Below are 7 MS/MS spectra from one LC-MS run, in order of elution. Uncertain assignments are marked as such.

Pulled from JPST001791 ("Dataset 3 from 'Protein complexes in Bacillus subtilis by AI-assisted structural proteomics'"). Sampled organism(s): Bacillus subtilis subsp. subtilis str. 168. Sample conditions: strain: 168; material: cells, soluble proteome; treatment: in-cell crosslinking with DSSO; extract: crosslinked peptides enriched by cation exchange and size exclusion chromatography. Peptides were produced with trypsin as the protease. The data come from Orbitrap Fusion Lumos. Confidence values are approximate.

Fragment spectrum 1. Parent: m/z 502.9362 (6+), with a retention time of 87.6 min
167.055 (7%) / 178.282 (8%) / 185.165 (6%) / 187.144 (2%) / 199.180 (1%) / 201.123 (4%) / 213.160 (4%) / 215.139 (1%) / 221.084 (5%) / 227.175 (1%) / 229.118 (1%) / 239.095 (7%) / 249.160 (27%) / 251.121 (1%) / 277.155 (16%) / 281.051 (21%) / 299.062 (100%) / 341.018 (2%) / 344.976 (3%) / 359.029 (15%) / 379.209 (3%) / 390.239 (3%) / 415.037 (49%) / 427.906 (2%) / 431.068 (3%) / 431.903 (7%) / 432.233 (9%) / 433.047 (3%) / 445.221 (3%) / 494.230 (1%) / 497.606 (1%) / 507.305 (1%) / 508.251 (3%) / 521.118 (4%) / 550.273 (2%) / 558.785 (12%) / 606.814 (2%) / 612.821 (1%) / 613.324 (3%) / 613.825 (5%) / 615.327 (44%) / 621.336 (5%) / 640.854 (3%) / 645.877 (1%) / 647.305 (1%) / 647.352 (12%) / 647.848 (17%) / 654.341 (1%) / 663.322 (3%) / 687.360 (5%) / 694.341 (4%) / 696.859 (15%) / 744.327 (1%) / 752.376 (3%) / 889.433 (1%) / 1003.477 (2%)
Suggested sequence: none found

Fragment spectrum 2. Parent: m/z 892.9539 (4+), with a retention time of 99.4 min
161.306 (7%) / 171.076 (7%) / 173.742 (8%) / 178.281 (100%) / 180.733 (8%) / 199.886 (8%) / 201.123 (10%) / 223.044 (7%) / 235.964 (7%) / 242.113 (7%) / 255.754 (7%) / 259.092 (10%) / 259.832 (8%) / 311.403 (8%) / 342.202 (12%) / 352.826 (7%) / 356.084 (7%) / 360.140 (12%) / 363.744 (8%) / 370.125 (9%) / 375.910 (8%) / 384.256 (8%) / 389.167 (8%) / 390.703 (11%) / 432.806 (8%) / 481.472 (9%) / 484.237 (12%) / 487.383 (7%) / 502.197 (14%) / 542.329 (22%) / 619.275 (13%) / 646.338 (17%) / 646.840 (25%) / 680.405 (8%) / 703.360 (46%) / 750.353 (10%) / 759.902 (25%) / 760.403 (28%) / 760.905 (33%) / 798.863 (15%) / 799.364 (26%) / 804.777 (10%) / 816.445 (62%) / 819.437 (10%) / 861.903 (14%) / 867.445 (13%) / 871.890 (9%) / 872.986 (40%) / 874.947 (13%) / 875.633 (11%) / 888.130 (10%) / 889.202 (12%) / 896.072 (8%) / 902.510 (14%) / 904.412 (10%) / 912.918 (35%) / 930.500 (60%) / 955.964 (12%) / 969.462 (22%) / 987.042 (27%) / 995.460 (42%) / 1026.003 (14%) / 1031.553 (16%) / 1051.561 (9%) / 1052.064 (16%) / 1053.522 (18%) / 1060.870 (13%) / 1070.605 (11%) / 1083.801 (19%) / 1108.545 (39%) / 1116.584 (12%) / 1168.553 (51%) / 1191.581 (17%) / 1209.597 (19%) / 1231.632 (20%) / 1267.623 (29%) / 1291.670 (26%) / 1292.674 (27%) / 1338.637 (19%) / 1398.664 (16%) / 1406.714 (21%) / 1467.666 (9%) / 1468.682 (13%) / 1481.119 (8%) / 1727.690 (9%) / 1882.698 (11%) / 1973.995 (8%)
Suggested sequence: DLC[+71.0371]LQHDVLTEEELDIILNPYEMTKPGIAGK (90%)
Fragment annotation: y6 at 542.329, y9 at 902.510, y10 at 1031.553, y12 at 1291.670, y12++ at 646.338, y13++ at 703.360, y14++ at 759.902, y15++ at 816.445, y16++ at 872.986, y17++ at 930.500, y18++ at 987.042, y19++ at 1051.561, b8 at 995.460, b9 at 1108.545, b10 at 1209.597, b11 at 1338.637, b12 at 1467.666, b13++ at 798.863, b15++ at 912.918, b16++ at 969.462, b17++ at 1026.003, b10-H2O at 1191.581, b15-NH3++ at 904.412, a2 at 201.123, internal EE at 259.092, internal LDI at 342.202, internal TEE at 360.140, internal PYEMTK at 750.353, y12++ iso1 at 646.840, y14++ iso1 at 760.403, y14++ iso2 at 760.905, b13++ iso1 at 799.364, y19++ iso1 at 1052.064, y12 iso1 at 1292.674, b12 iso1 at 1468.682

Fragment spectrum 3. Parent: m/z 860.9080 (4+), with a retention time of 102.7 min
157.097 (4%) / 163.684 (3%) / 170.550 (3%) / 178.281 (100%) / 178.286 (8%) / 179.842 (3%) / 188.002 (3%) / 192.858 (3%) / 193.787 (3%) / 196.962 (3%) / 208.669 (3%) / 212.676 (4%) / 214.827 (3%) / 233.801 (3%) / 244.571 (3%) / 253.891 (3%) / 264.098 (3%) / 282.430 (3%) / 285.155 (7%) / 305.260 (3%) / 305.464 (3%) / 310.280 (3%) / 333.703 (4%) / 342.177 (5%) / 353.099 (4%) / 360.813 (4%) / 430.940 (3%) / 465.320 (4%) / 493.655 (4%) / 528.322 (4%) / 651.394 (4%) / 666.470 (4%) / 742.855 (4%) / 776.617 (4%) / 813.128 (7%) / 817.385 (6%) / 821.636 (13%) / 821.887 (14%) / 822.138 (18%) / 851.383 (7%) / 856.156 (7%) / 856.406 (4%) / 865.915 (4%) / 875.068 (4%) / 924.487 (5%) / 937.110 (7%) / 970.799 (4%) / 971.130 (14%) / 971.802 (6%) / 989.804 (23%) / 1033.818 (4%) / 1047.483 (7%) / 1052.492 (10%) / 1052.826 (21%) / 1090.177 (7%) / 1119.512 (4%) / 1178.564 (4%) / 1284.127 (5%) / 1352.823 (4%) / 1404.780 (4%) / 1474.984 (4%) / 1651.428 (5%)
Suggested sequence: no confident match

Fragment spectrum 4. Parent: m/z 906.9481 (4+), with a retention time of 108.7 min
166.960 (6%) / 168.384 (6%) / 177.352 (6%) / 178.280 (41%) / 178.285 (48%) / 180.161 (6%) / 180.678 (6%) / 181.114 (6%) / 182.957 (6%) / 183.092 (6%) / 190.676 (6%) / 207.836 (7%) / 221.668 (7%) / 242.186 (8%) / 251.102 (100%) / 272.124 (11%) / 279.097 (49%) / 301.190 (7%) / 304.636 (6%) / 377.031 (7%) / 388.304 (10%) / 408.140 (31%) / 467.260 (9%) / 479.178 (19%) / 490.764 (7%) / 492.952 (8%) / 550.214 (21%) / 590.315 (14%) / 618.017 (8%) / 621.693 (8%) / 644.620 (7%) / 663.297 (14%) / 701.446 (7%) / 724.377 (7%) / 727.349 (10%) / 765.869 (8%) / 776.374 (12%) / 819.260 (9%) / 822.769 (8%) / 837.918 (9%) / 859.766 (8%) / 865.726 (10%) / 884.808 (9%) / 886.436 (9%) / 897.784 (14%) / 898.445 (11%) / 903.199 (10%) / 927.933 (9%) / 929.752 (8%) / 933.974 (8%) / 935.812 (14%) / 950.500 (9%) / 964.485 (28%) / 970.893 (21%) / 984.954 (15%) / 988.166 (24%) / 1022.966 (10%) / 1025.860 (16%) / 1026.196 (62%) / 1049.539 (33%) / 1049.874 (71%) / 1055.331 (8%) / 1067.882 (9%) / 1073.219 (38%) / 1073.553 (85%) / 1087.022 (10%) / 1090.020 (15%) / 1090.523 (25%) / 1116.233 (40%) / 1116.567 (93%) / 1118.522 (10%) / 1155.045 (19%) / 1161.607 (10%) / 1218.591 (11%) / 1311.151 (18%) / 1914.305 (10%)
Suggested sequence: DYEAALASLAALKEPIDAYFDHTMVIADNESLK (90%)
PTMs: none
Mass error: -2.0 ppm
Backbone bonds with an ion: 12 of 32
Fragment annotation: y5 at 590.315, y7 at 776.374, y17++ at 984.954, y19++ at 1090.020, y21++ at 1218.591, y24+++ at 897.784, y26+++ at 964.485, y27+++ at 988.166, y28+++ at 1025.860, y29+++ at 1049.539, y30+++ at 1073.219, y31+++ at 1116.233, b2 at 279.097, b3 at 408.140, b4 at 479.178, b5 at 550.214, b6 at 663.297, y2-H2O at 242.186, a2 at 251.102, internal EAA at 272.124, y29+++ iso1 at 1049.874, y30+++ iso1 at 1073.553, y19++ iso1 at 1090.523, y31+++ iso1 at 1116.567

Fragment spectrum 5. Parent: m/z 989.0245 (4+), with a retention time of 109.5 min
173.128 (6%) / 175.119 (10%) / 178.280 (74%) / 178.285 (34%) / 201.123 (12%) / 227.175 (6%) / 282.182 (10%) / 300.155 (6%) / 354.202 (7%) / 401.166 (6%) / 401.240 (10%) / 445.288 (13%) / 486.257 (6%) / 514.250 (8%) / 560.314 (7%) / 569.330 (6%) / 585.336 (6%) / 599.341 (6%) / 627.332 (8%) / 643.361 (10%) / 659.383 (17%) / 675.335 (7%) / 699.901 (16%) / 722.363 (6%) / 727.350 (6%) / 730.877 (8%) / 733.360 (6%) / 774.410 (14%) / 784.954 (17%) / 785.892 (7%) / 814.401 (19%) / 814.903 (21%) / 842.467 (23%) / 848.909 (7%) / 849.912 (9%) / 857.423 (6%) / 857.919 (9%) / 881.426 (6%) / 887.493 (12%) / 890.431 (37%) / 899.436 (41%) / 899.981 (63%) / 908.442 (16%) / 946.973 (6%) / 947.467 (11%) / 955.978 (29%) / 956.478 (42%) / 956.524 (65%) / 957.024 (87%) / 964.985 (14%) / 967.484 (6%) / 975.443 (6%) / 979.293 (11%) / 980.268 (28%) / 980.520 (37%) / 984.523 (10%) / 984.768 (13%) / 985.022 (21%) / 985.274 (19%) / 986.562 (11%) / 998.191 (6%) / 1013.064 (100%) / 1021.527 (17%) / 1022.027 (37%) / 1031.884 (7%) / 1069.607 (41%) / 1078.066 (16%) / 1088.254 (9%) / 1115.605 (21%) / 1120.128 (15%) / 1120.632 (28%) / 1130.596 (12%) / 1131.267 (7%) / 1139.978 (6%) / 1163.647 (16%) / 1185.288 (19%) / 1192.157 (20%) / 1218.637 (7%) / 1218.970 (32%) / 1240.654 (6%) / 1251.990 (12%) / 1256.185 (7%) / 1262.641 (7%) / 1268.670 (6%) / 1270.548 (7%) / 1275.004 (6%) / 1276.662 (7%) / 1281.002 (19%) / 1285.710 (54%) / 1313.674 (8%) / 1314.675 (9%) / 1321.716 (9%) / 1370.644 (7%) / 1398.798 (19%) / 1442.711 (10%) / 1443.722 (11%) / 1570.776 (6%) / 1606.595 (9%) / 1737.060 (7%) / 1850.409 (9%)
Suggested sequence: ISVTYEGLVHDVEQGSTILLDDGLIGLEVLDVDAAKR (99%)
PTMs: none
Mass error: +0.2 ppm
Backbone bonds with an ion: 25 of 36
Fragment annotation: y1 at 175.119, y4 at 445.288, y5 at 560.314, y6 at 659.383, y7 at 774.410, y8 at 887.493, y9 at 986.562, y10 at 1115.605, y12 at 1285.710, y12++ at 643.361, y13 at 1398.798, y13++ at 699.901, y15++ at 784.954, y16++ at 842.467, y17++ at 899.981, y18++ at 956.524, y19++ at 1013.064, y20++ at 1069.607, y21++ at 1120.128, y22++ at 1163.647, y23++ at 1192.157, y24++ at 1256.185, y32+++ at 1130.596, y34+++ at 1218.637, b2 at 201.123, b4 at 401.240, b12 at 1313.674, b13 at 1442.711, b14 at 1570.776, b14++ at 785.892, b15++ at 814.401, b16++ at 857.919, b17++ at 908.442, b18++ at 964.985, b19++ at 1021.527, b20++ at 1078.066, b3-H2O at 282.182, b6-H2O at 675.335, b16-H2O++ at 848.909, b17-H2O++ at 899.436, b18-H2O++ at 955.978, b18-NH3++ at 956.478, a2 at 173.128, precursor-H2O++++ at 984.523, precursor-NH3++++ at 984.768, internal IL at 227.175, internal EGL at 300.155, internal LDDG at 401.166, b15++ iso1 at 814.903, y18++ iso1 at 957.024, precursor-NH3++++ iso1 at 985.022, precursor-NH3++++ iso2 at 985.274, b19++ iso1 at 1022.027, y21++ iso1 at 1120.632, b12 iso1 at 1314.675, b13 iso1 at 1443.722

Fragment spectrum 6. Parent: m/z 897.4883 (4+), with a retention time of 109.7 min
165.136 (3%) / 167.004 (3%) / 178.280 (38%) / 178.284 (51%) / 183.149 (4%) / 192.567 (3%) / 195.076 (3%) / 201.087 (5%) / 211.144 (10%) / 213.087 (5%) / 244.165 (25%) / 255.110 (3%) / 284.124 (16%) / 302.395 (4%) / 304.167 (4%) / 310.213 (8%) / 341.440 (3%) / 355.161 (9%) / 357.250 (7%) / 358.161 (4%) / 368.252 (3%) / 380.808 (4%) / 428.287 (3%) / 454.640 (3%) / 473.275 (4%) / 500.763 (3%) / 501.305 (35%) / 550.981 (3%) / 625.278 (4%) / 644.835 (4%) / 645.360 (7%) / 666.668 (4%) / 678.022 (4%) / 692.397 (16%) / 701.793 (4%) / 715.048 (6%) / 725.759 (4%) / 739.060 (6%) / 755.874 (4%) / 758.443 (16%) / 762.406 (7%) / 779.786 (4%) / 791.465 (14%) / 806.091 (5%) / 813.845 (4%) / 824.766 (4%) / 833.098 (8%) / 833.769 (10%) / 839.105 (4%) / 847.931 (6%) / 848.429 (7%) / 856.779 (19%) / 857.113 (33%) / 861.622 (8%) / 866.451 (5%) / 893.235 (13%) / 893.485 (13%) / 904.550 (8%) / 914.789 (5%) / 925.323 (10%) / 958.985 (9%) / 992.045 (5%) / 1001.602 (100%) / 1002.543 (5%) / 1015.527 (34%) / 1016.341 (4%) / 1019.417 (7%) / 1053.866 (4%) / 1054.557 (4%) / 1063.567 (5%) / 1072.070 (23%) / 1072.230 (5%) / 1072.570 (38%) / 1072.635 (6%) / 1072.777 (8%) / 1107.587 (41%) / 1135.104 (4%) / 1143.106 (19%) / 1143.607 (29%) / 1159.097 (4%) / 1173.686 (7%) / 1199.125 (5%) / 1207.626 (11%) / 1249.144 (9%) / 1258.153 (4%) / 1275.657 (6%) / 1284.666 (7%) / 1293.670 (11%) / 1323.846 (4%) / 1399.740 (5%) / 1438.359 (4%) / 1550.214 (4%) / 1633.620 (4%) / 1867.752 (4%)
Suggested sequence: ELDIKETYVFELDLHALLAAETAPLVYTAIPK (90%)
PTMs: none
Mass error: +0.5 ppm
Backbone bonds with an ion: 15 of 31
Fragment annotation: y2 at 244.165, y3 at 357.250, y4 at 428.287, y6 at 692.397, y7 at 791.465, y8 at 904.550, y9 at 1001.602, y9++ at 501.305, y10 at 1072.635, y11 at 1173.686, b3 at 358.161, b16++ at 958.985, b17++ at 1015.527, b18++ at 1072.070, b18+++ at 715.048, b19++ at 1107.587, b20++ at 1143.106, b20+++ at 762.406, b21++ at 1207.626, b22++ at 1258.153, b22+++ at 839.105, b23++ at 1293.670, b21-NH3++ at 1199.125, b22-H2O++ at 1249.144, b23-H2O++ at 1284.666, precursor-NH3++++ at 893.235, internal PL-CO at 183.149, internal AE at 201.087, internal PL at 211.144, internal PLV at 310.213, internal PLVY at 473.275, internal PLVYTA at 645.360, precursor-NH3++++ iso1 at 893.485, b18++ iso1 at 1072.570, b20++ iso1 at 1143.607

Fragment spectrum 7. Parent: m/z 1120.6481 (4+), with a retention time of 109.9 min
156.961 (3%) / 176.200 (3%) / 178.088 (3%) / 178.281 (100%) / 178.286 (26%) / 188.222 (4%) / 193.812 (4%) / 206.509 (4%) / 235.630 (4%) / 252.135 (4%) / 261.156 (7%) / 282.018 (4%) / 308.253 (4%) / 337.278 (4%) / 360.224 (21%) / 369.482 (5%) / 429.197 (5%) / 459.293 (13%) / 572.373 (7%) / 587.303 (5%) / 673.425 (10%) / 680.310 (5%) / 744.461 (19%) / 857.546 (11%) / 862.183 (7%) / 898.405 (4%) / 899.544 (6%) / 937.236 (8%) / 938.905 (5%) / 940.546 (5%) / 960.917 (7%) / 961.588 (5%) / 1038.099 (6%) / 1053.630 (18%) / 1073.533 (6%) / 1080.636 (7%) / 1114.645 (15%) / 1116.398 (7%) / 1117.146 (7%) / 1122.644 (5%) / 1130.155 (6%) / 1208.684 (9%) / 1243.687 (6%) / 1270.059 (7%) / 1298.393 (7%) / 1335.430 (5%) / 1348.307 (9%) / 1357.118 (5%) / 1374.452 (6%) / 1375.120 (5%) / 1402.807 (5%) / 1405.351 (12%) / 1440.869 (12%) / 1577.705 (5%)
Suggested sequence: no peptide assigned